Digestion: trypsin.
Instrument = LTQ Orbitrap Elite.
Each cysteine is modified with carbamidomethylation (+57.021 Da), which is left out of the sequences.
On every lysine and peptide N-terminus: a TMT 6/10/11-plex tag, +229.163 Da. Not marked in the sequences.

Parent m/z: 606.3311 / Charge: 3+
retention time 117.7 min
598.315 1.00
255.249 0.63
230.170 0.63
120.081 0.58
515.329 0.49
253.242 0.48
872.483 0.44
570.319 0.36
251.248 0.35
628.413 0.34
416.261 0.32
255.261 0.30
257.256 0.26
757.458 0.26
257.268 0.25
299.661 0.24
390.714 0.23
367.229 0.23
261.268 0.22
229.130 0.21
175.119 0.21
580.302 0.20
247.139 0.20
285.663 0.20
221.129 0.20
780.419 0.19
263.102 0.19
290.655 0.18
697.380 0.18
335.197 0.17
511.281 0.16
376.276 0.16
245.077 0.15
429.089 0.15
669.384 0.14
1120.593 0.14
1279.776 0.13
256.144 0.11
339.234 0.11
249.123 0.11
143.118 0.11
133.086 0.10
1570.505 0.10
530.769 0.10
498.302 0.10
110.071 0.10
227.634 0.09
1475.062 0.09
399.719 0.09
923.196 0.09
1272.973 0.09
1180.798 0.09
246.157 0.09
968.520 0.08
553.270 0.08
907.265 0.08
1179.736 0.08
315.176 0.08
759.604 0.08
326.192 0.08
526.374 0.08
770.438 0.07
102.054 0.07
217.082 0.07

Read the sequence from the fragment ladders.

The precursor at m/z 606.3311, charge 3+, has a neutral mass of 1815.971 Da.

Reading the y ions from the C-terminus, with water plus a proton (19.018) as the start:
y1 175.119: +156.101 = R
y2 246.157: +71.038 = A
y4 416.261: +170.104 = possibly A + V, or G + L/I (order not shown)
y5 515.329: +99.068 = V
y6 628.413: +113.084 = L/I
y7 757.458: +129.045 = E
y8 872.483: +115.025 = D
y10 1120.593: +248.110 = possibly F + T (order not shown)
Spacing between the final y ion and MH+: 696.39 = an unassigned stretch

b series, read from the N-terminus, starting from a proton (1.007):
b1 367.229: +366.222 = H with the terminal +229.16
b3 511.281: +144.052 = possibly G + S (order not shown)
b4 598.315: +87.034 = S
b5 697.380: +99.065 = V

Sequence with mass gaps: H<144.052>SV<248.110>DELV<170.104>AR. I and L are not distinguished.

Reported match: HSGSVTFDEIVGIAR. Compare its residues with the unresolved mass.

SG weighs 144.053, for the gap of 144.052.
TF weighs 248.116, for the gap of 248.110.
GI weighs 170.106, for the gap of 170.104.
Total: 1815.968 Da calculated, 1815.971 Da from the precursor.

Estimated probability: 0.99
Ions assigned: 175.119 is y1 | 246.157 is y2 | 416.261 is y4 | 515.329 is y5 | 628.413 is y6 | 757.458 is y7 | 872.483 is y8 | 1120.593 is y10 | 367.229 is b1 | 227.634 is b2 2+ | 511.281 is b3 | 256.144 is b3 2+ | 598.315 is b4 | 299.661 is b4 2+ | 697.380 is b5 | 399.719 is b6 2+ | 530.769 is b8 2+ | 229.130 is y2-NH3 | 498.302 is y5-NH3 | 247.139 is b3-H2O 2+ | 580.302 is b4-H2O | 290.655 is b4-H2O 2+ | 780.419 is b6-H2O | 390.714 is b6-H2O 2+ | 339.234 is a1 | 570.319 is a4 | 669.384 is a5 | 217.082 is int DE-CO | 221.129 is int TF-CO | 245.077 is int DE | 249.123 is int TF | 263.102 is int FD | 102.054 is imm. E | 110.071 is imm. H | 120.081 is imm. F | 230.170 is intact tag